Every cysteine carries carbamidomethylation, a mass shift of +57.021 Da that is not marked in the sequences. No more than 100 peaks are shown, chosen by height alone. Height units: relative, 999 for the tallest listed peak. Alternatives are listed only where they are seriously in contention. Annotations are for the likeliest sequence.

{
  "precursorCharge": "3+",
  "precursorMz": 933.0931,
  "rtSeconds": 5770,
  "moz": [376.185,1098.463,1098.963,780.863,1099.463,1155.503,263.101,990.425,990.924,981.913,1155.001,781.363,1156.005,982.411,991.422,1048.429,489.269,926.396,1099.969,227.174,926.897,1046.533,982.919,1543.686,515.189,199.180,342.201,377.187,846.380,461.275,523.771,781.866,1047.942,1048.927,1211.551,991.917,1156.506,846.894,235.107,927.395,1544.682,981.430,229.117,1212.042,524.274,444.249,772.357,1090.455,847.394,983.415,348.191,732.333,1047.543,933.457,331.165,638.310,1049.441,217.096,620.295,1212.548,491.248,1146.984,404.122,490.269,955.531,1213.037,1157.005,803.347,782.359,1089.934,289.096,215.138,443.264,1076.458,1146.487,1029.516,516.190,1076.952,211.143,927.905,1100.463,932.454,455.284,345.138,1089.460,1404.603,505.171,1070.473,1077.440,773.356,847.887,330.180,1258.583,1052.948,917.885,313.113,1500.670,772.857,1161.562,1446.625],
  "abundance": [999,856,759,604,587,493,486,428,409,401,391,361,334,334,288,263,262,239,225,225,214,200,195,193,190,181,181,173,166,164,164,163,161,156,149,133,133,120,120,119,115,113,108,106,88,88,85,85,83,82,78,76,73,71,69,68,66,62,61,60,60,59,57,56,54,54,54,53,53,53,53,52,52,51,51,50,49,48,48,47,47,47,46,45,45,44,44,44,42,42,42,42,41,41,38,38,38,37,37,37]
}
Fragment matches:
491.248 y3
620.295 y4
1046.533 y8
523.771 y8^2
1161.562 y9
638.310 y11^2
732.333 y13^2
780.863 y14^2
846.380 y15^2
926.396 y16^2
990.425 y17^2
1047.942 y18^2
1098.463 y19^2
1155.001 y20^2
1211.551 y21^2
263.101 b2
376.185 b3
489.269 b4
803.347 y6-17
1029.516 y8-17
1258.583 y11-17
1446.625 y13-17
1543.686 y14-17
772.357 y14-17^2
917.885 y16-17^2
981.430 y17-18^2
981.913 y17-17^2
1089.460 y19-18^2
1146.487 y20-17^2
235.107 a2
348.191 a3
461.275 a4
199.180 LL-28 internal
215.138 IT internal
227.174 LL internal
229.117 DL internal
289.096 QC internal
342.201 DLL internal
345.138 TDQ internal
404.122 DQC internal
455.284 DLLI internal
505.171 TDQC internal
515.189 PGMGGD internal
377.187 b3 iso1
490.269 b4 iso1
516.190 PGMGGD internal iso1
524.274 y8^2 iso1
772.857 y14-17^2 iso1
773.356 y14-17^2 iso2
781.363 y14^2 iso1
781.866 y14^2 iso2
926.897 y16^2 iso1
927.395 y16^2 iso2
927.905 y16^2 iso3
982.411 y17-17^2 iso1
982.919 y17-17^2 iso2
983.415 y17-17^2 iso3
990.924 y17^2 iso1
991.422 y17^2 iso2
991.917 y17^2 iso3
1047.543 y8 iso1
1098.963 y19^2 iso1
1099.463 y19^2 iso2
1099.969 y19^2 iso3
1146.984 y20-17^2 iso1
1155.503 y20^2 iso1
1156.005 y20^2 iso2
1156.506 y20^2 iso3
1212.042 y21^2 iso1
1212.548 y21^2 iso2
1544.682 y14-17 iso1
Candidate: FDLLITDQCMPGMGGDLLAEECRR [high]
Calculated mass: 2796.2703 Da
Precursor error: -4.6 ppm
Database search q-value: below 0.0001
Precursor neutral mass: 2796.257 Da

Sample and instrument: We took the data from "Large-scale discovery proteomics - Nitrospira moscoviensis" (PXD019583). The sample analysed here came from Nitrospira moscoviensis. Conditions of this sample: run type: fraction series; strain: M-1; genome: NZ_CP011801.1; material: cells; medium: NOB mineral salts medium with nitrite; setting: membrane bioreactor, steady state; extract: soluble protein fraction, high pH reversed-phase fractionated; fraction: high pH fraction 6. Proteins were proteolysed with trypsin. Mass spectrometer used: Q Exactive.